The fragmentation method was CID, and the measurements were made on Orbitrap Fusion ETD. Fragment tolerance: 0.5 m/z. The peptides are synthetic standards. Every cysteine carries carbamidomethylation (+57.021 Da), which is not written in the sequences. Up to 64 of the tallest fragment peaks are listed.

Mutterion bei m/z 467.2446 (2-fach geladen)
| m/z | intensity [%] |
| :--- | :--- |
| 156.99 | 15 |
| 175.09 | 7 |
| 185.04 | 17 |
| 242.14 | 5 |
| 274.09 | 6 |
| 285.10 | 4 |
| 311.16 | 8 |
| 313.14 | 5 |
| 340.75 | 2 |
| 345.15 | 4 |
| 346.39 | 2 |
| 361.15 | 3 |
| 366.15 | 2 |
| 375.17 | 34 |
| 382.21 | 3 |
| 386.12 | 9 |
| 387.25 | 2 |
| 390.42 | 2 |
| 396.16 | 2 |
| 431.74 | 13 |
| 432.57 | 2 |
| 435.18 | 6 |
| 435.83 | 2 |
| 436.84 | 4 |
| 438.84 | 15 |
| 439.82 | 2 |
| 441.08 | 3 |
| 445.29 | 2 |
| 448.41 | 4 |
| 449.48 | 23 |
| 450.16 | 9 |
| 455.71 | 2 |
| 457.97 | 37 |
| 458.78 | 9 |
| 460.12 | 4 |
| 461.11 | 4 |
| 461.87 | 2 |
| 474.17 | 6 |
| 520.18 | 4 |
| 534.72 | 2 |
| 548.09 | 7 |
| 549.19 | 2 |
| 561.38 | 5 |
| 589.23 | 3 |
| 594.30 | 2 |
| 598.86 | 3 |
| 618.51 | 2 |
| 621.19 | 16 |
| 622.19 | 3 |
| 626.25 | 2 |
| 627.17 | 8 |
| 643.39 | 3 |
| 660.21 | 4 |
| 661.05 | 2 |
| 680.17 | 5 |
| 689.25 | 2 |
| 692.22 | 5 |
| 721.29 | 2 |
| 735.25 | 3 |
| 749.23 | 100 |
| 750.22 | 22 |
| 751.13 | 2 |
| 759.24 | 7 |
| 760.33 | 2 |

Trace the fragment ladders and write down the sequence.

The 2+ precursor at m/z 467.2446 corresponds to a neutral mass of 932.475 Da.

y fragments, read from the C-terminus, starting with one water and one proton (19.018):
y1 175.09: +156.07 = R
y2 274.09: +99.00 = V
y3 345.15: +71.06 = A
y4 474.17: +129.02 = E
y5 621.19: +147.02 = possibly F, or M(+15.99)
y6 692.22: +71.03 = A
y7 749.23: +57.01 = G
From: last y ion; to: whole peptide (MH+); difference: 184.25 = a gap (could be A + L/I, or P + S, in either order)

Here is the b series, read from the N-terminus and starting from a proton (1.007):
b2 185.04: +184.03 = a gap (could be A + L/I, or P + S, in either order)
b3 242.14: +57.10 = G
b4 313.14: +71.00 = A
b5 460.12: +146.98 = possibly F, or M(+15.99)
b6 589.23: +129.11 = E
b7 660.21: +70.98 = A
b8 759.24: +99.03 = V
Step from the last b ion to MH+ less water: 156.23 = R

So far the sequence reads [184.03]GA[146.98]EAVR, with masses in place of the unread parts.

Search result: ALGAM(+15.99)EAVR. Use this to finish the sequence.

184.03: AL, 184.121 by calculation
146.98: M(+15.99), 147.035 by calculation
Calculated mass 932.475 Da; observed 932.475 Da.

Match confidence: firm
Matched peaks: 175.09 is y1 +R, 274.09 is y2 +V, 345.15 is y3 +A, 474.17 is y4 +E, 621.19 is y5 +M(+15.99), 311.16 is y5^2, 692.22 is y6 +A, 749.23 is y7 +G, 375.17 is y7^2, 431.74 is y8^2 +L, 185.04 is b2 +AL, 242.14 is b3 +G, 313.14 is b4 +A, 460.12 is b5 +M(+15.99), 589.23 is b6 +E, 660.21 is b7 +A, 759.24 is b8 +V, 285.10 is a4, 156.99 is y1-18 or a2, 457.97 is p-18^2, 622.19 is y5 iso1, 661.05 is b7 iso1, 750.22 is y7 iso1, 760.33 is b8 iso1